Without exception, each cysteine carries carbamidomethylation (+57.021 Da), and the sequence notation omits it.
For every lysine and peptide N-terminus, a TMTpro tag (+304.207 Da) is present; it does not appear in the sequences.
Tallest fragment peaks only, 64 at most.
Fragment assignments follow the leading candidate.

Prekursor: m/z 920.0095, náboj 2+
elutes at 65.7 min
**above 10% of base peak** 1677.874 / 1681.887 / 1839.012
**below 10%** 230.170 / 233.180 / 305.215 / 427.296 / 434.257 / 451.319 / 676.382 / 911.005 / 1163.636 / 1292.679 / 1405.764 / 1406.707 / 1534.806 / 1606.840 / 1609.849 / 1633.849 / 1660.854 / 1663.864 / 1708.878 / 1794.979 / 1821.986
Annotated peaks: nothing assigned
Putative peptide: no confident match

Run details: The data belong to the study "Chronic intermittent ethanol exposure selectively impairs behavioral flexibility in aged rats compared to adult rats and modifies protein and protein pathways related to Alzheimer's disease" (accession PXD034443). The analysed material came from Rattus norvegicus. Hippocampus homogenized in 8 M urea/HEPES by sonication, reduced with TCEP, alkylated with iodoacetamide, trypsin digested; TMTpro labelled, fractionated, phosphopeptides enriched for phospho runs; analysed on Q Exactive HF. Conditions of this sample: material: hippocampus; time: aged (70 weeks old at start); tmt mix: ethanol gavage and water gavage rats; fraction: 1. For digestion, trypsin was used. Note that the instrument was Q Exactive HF.